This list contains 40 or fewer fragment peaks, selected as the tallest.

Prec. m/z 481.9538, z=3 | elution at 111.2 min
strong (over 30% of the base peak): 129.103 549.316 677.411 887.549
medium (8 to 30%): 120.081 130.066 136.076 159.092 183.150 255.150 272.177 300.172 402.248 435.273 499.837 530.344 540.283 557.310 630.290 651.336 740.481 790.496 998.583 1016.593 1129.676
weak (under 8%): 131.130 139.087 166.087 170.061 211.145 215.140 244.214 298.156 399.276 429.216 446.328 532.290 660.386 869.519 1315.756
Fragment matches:
166.09: y1 +F
435.27: y3 +LR
549.32: y4 +N
677.41: y5 +K
790.50: y6 +L
887.55: y7 +P
1016.59: y8 +E
1129.68: y9 +L
1315.76: y10 +W
557.31: b4
532.29: y4-NH3
660.39: y5-NH3
998.58: y8-H2O
298.16: b2-NH3
540.28: b4-NH3
183.15: internal PL-CO
211.15: internal PL
272.18: internal WL-CO
300.17: internal WL
429.22: internal WLE
120.08: imm(F)
159.09: imm(W)
Peptide call: KWLEPLKNLRF
Estimated probability: 99%
Modifications: none
Theoretical neutral mass: 1442.8398 Da
Intensity explained: 69%
Cleavages seen: 9 of 10
Protein match: Protein virilizer homolog (VIRMA, Q69YN4)
Taxon: Homo sapiens
Neutral mass: 1442.840 Da

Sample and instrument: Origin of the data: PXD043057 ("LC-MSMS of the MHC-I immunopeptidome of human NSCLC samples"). Species sampled: Homo sapiens. Conditions of this sample: material: lung tumor tissue; clinical group: non-small cell lung carcinoma; extract: MHC class I immunoprecipitation (W6/32), eluted peptides. The peptides were analyzed without enzymatic digestion. Mass spectrometer used: orbitrap.